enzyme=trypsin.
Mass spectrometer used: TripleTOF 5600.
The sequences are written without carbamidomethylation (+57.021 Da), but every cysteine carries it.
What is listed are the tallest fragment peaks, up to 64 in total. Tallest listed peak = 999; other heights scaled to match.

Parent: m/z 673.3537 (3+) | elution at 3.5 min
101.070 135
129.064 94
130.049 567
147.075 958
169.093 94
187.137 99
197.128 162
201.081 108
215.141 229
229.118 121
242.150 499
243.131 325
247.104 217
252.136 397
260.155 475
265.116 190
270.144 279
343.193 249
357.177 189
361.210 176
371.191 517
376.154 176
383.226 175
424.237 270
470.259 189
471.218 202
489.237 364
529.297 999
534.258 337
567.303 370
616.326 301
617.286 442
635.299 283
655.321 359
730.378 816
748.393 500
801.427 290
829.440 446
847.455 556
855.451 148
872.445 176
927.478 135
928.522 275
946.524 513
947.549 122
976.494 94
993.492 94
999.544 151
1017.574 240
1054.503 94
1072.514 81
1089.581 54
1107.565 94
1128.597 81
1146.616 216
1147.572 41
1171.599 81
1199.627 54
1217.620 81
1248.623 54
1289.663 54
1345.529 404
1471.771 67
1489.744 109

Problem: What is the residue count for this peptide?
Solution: Peptide length = 20 residues.

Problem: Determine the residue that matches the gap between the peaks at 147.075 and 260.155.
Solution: Gap of 113.080 observed, consistent with residue mass 113.084 for leucine or isoleucine (L/I).

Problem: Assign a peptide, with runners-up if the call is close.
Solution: GALEYTIVVAEAANSPATLQ
Chance of being right: 99%
Next best: -

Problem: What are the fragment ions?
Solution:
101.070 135 a2
129.064 94 b2
130.049 567 y1-NH3
147.075 958 y1
169.093 94 ?
187.137 99 ?
197.128 162 ?
201.081 108 ?
215.141 229 ?
229.118 121 ?
242.150 499 b3
243.131 325 y2-NH3
247.104 217 ?
252.136 397 internal PAT-H2O
260.155 475 y2
265.116 190 internal YT
270.144 279 internal PAT
343.193 249 y3-H2O
357.177 189 internal SPAT
361.210 176 y3
371.191 517 b4
376.154 176 ?
383.226 175 internal PATL
424.237 270 ?
470.259 189 ?
471.218 202 ?
489.237 364 ?
529.297 999 y5
534.258 337 b5
567.303 370 ?
616.326 301 y6
617.286 442 b6-H2O
635.299 283 b6
655.321 359 ?
730.378 816 y7
748.393 500 b7
801.427 290 ?
829.440 446 b8-H2O
847.455 556 b8
855.451 148 ?
872.445 176 y9
927.478 135 ?
928.522 275 b9-H2O
946.524 513 b9
947.549 122 ?
976.494 94 ?
993.492 94 ?
999.544 151 b10-H2O
1017.574 240 b10
1054.503 94 y11-H2O
1072.514 81 y11
1089.581 54 ?
1107.565 94 ?
1128.597 81 b11-H2O
1146.616 216 b11
1147.572 41 ?
1171.599 81 y12
1199.627 54 b12-H2O
1217.620 81 b12
1248.623 54 ?
1289.663 54 ?
1345.529 404 ?
1471.771 67 b15-H2O
1489.744 109 b15

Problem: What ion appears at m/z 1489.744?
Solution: m/z 1489.744: b15, the first 15 residues (GALEYTIVVAEAANS), charge 1+.

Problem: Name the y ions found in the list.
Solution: y1, y2, y3, y5, y6, y7, y9, y11 and y12.